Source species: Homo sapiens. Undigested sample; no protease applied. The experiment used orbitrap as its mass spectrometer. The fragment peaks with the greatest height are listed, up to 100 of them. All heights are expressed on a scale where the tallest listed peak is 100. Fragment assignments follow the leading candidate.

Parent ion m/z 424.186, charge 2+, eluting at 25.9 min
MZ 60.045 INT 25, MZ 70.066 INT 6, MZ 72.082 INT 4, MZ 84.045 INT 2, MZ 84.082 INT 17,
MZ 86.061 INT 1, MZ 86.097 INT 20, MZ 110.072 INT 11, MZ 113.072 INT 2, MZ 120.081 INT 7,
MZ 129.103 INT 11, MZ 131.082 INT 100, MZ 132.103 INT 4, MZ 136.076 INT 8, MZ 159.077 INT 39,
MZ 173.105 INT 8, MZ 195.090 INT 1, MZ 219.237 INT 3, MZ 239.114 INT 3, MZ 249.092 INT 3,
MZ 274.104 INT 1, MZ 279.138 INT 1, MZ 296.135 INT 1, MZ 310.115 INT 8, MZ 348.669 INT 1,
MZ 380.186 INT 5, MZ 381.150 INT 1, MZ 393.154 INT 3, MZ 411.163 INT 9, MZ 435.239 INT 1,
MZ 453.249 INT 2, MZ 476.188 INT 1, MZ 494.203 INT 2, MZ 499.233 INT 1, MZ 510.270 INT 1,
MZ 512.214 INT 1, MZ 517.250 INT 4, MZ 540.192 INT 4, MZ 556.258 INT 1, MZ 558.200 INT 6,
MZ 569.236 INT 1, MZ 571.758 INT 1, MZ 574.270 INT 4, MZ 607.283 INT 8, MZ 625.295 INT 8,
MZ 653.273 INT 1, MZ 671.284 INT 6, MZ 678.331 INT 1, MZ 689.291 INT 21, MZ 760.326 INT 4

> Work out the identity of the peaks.
m/z 60.05: a1
m/z 86.10: immonium L/I
m/z 110.07: immonium H
m/z 131.08: a2
m/z 132.10: y1
m/z 159.08: b2
m/z 195.09: int. GH
m/z 239.11: int. HT
m/z 249.09: int. TM(ox)
m/z 274.10: b3
m/z 279.14: y2
m/z 296.14: int. GHT
m/z 310.12: int. DGH
m/z 380.19: y3
m/z 381.15: int. ADGH
m/z 411.16: int. DGHT
m/z 453.25: y4-CH4SO
m/z 499.23: y4-H2O
m/z 510.27: y5-CH4SO
m/z 517.25: y4
m/z 556.26: y5-H2O
m/z 569.24: b6
m/z 574.27: y5
m/z 625.30: y6-CH4SO
m/z 671.28: y6-H2O
m/z 689.29: y6
m/z 760.33: y7

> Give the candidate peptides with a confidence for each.
SADGHTM(ox)L
Reliability: 0.99

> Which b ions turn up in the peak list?
b2, b3 and b6.

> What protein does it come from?
Transducin beta-like protein 3 (TBL3, Q12788), residues 204 to 211.